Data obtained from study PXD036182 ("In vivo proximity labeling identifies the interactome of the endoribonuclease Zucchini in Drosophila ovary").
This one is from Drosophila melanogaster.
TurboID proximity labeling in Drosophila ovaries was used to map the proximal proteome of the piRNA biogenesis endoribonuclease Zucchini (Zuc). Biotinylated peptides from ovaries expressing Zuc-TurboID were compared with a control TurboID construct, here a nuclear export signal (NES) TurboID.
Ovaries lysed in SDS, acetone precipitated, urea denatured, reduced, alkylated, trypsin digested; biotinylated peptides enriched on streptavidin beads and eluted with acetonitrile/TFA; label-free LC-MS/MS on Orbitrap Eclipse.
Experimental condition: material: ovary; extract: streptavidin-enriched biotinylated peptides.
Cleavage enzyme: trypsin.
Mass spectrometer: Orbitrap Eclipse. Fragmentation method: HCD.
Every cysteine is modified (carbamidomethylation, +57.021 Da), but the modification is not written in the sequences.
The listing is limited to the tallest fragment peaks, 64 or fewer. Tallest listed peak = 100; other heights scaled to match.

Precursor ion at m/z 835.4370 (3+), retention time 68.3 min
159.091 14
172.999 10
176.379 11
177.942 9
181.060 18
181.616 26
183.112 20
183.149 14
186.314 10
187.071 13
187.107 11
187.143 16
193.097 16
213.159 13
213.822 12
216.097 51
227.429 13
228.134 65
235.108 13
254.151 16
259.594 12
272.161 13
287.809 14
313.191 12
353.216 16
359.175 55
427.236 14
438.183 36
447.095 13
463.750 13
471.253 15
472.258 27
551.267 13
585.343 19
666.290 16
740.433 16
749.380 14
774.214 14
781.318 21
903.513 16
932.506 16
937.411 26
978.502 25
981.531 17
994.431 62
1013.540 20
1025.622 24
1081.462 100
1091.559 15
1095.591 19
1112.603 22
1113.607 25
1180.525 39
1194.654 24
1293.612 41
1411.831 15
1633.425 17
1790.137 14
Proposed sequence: INMILGTGVNVVLVSGGVDDLCMK (confident)
Modifications: only the fixed ones
Elemental formula: C107H186N28O34S3
Error: +1.7 ppm
Bond coverage: 15 of 23
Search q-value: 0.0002
Taxon: Drosophila melanogaster
Measured neutral mass: 2503.289 Da
What each peak is: y10 1081.462, b2 228.134, y9 994.431, b3 359.175, int GTG 216.097, y12 1293.612, y11 1180.525, y3 438.183, b4 472.258, y8 937.411, b11 isotope 1113.607, b12-NH3 1194.654, b11 1112.603, y6 781.318, b10 1013.540, b11-NH3 1095.591, b5 585.343, int LGT-H2O 254.151, y5 666.290, y4 551.267, int VL 213.159, int LGT 272.161, int VS 187.107